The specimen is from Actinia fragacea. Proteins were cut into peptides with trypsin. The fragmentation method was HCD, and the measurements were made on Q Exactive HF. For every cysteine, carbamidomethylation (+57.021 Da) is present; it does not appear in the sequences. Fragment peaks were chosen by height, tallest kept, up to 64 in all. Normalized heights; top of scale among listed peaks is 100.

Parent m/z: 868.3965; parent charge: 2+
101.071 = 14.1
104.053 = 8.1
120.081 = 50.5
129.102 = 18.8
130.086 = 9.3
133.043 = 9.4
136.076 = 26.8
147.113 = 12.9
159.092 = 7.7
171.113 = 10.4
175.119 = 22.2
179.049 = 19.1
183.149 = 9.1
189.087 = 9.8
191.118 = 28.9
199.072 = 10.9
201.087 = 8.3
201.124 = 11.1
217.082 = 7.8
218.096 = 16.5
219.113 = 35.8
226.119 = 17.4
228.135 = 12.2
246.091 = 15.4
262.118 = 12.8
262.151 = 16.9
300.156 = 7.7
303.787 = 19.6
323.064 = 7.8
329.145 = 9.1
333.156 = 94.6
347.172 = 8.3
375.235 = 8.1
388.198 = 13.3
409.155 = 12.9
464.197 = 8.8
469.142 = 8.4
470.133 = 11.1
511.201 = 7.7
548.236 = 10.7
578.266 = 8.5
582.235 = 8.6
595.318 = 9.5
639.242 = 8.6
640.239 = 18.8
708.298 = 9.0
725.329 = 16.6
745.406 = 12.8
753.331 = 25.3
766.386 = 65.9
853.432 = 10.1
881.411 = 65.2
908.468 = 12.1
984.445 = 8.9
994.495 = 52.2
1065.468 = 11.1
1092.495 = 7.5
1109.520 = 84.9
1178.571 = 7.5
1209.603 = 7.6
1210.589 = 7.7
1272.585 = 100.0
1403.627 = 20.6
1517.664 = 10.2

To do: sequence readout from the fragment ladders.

For precursor m/z 868.3965 and charge 2+: neutral mass 1734.778 Da.

y series from the C-terminal end, starting value H2O + H+ (19.018):
y1 175.119: +156.101 = R
y2 262.151: +87.032 = S
y3 375.235: +113.084 = L/I
y5 595.318: +220.083 = a gap that could be G + Y
y7 766.386: +171.068 = a gap that could be G + N
y8 881.411: +115.025 = D
y9 994.495: +113.084 = L/I
y10 1109.520: +115.025 = D
y11 1272.585: +163.065 = Y
y12 1403.627: +131.042 = M
y13 1517.664: +114.037 = N
Subtract the last y ion from the whole peptide (MH+): 218.12 = a gap that could be A + F

b series, reading in from the N-terminus, initial value a proton (1.007):
b2 219.113: +218.106 = a gap that could be A + F
b3 333.156: +114.043 = N
b4 464.197: +131.041 = M

Sequence with mass gaps: [218.106]NMYDLD[171.068][220.083]LSR. Any L could be I.

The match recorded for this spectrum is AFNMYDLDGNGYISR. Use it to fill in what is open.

The gap of 218.106 is AF, calculated 218.106.
The gap of 171.068 is GN, calculated 171.064.
The gap of 220.083 is GY, calculated 220.085.
The whole peptide comes to 1734.767 Da, against 1734.778 measured.

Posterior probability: 0.99
Assigned peaks: 1272.59 [y11]; 333.16 [b3]; 1109.52 [y10]; 766.39 [y7]; 881.41 [y8]; 994.50 [y9]; 120.08 [immonium F]; 219.11 [b2]; 191.12 [a2]; 136.08 [immonium Y]; 175.12 [y1]; 1403.63 [y12]; 262.15 [y2]; 218.10 [int(NM-CO)]; 246.09 [int(NM)]; 409.16 [int(NMY)]; 262.12 [int(FN)]; 201.12 [int(IS)]; 1517.66 [y13]; 595.32 [y5]; 464.20 [b4]; 104.05 [immonium M]; 375.24 [y3]; 1092.50 [y10-NH3]